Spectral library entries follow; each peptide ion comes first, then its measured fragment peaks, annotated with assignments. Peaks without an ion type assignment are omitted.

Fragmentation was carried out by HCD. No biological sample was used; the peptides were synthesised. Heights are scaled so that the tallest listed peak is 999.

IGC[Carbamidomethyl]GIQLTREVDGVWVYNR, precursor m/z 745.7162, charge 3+
133.043:450 imm C(cam)
136.076:203 imm Y
143.118:176 a2
158.092:67 y1-NH3
159.092:420 imm W
171.113:205 b2
175.119:459 y1
190.064:83 int. GC[Carbamidomethyl]-CO
197.129:58 int. LT-H2O
214.155:58 int. IQ-CO
215.139:47 int. LT
218.059:292 int. GC[Carbamidomethyl]
242.151:91 int. IQ
272.135:180 y2-NH3
275.081:217 int. GC[Carbamidomethyl]G
278.113:70 int. YN
286.154:85 int. RE
289.162:113 y2
299.171:71 int. GIQ
303.148:131 a3
331.143:267 b3
343.196:135 int. QLT
360.170:175 a4
360.677:44 y5-NH3++
388.165:159 b4
435.197:172 y3-NH3
452.224:304 y3
551.294:394 y4
696.856:61 y11++
720.347:64 y5-NH3
737.372:526 y5
747.382:154 y12++
803.924:184 y13++
836.435:46 y6
858.943:79 y14-H2O++
859.443:153 y14-NH3++
867.950:402 y14++
876.435:58 y7-NH3
893.463:999 y7
924.497:132 y15++
944.494:78 y16-NH3++
953.004:444 y16++
1008.489:292 y8
1024.505:61 y17-NH3++
1033.021:185 y17++
1052.525:56 y18-H2O++
1053.009:116 y18-NH3++
1061.529:666 y18++
1107.567:118 y9
1236.599:110 y10
1342.687:50 b12
1476.710:52 y12-NH3
Est. probability: 99%